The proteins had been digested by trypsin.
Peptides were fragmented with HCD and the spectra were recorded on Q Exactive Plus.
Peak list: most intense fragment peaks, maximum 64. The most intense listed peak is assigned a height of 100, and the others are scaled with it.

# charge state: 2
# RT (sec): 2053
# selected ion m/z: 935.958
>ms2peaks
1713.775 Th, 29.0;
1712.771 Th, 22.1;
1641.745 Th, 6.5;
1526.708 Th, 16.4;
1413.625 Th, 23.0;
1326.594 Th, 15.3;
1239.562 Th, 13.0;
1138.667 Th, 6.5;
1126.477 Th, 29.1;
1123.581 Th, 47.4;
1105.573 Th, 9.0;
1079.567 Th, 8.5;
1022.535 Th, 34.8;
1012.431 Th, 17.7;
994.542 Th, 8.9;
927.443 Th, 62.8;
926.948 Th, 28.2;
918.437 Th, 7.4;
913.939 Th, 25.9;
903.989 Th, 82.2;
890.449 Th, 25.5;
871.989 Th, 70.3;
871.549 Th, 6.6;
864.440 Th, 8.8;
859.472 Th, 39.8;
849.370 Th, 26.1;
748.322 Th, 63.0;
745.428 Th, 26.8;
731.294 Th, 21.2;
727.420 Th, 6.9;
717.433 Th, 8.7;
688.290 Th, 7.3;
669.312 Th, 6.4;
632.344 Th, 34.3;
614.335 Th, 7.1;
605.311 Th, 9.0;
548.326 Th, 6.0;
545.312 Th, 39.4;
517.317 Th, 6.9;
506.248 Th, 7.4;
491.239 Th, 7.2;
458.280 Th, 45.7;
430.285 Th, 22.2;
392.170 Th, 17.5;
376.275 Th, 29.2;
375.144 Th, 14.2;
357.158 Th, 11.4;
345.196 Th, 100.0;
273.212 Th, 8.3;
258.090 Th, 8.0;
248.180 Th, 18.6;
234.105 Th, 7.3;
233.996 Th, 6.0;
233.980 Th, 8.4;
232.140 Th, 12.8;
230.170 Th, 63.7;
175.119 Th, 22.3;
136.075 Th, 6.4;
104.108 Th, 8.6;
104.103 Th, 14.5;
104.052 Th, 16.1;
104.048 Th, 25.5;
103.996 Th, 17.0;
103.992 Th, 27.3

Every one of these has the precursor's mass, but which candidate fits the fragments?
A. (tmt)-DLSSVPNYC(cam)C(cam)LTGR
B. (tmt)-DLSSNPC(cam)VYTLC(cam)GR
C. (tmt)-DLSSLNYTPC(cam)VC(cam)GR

C, namely (tmt)-DLSSLNYTPC(cam)VC(cam)GR. b and y ions matched to peaks: 11 for A, 11 for B and 20 for C.

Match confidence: 99%
Fragment annotation: 175.119 -> y1 +R, 232.140 -> y2 +G, 392.170 -> y3 +C(cam), 491.239 -> y4 +V, 748.322 -> y6 +PC(cam), 849.370 -> y7 +T, 1012.431 -> y8 +Y, 1126.477 -> y9 +N, 1239.562 -> y10 +L, 1326.594 -> y11 +S, 1413.625 -> y12 +S, 1526.708 -> y13 +L, 345.196 -> b1 +(tmt)-D, 458.280 -> b2 +L, 545.312 -> b3 +S, 632.344 -> b4 +S, 745.428 -> b5 +L, 859.472 -> b6 +N, 1022.535 -> b7 +Y, 1123.581 -> b8 +T, 375.144 -> y3-NH3, 731.294 -> y6-NH3, 614.335 -> b4-H2O, 727.420 -> b5-H2O, 1105.573 -> b8-H2O, 430.285 -> a2, 517.317 -> a3, 717.433 -> a5, 994.542 -> a7, 926.948 -> prec-H2O^2+, 927.443 -> prec-NH3^2+, 258.090 -> internal PC(cam), 357.158 -> internal PC(cam)V, 136.075 -> immonium Y, 230.170 -> tag ion